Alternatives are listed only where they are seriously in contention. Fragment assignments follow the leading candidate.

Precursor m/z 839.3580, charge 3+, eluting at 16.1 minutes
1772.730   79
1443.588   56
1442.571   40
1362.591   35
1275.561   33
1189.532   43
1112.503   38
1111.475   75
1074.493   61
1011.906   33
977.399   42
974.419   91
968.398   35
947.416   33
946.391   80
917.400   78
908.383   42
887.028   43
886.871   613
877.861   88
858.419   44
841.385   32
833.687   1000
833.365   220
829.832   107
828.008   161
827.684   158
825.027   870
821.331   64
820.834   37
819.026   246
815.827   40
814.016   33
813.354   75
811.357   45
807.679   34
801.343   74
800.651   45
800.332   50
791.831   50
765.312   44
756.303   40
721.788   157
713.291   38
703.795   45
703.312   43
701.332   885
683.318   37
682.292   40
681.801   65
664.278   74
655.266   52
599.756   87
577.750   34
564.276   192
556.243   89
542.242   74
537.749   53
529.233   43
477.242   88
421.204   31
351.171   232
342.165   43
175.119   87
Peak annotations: {"175.119": "y1", "342.165": "b6-H2O++", "351.171": "b6++", "421.204": "y8-NH3++", "477.242": "y5", "529.233": "y10-NH3++", "537.749": "y10++", "556.243": "b10++", "564.276": "y6", "599.756": "b11++", "655.266": "b12-H2O++", "664.278": "b12++", "683.318": "b6-H2O", "701.332": "b6", "703.312": "y13++", "713.291": "b13-NH3++", "721.788": "b13++", "756.303": "b14-H2O++", "765.312": "b14++", "791.831": "y15-NH3++", "800.332": "y15++", "820.834": "b15-H2O++", "821.331": "b15-NH3++", "829.832": "b15++", "833.365": "p-H2O+++", "833.687": "p-NH3+++", "841.385": "y8-NH3", "858.419": "y8", "908.383": "b16++", "917.400": "b8", "968.398": "b17-NH3++", "974.419": "b9", "1011.906": "b18-NH3++", "1074.493": "y10", "1111.475": "b10", "1189.532": "y11", "1442.571": "b13"}
Candidate peptides:
- VSQDRDSEGHSEDSER(cit)HSGSASR	90%
Calculated monoisotopic mass: 2515.0556 Da | Cleavages seen: 13 of 22 | Protein match: Filaggrin (FLG, P20930) | Stretches of unproven order: V1-D6, S7-E8, G19-S22

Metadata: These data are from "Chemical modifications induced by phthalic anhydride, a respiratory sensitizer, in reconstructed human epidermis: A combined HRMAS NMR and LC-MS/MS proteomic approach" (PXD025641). The sample under study is from Homo sapiens. Proteins were cut into peptides with trypsin. Measurements were performed with Q Exactive HF as the instrument.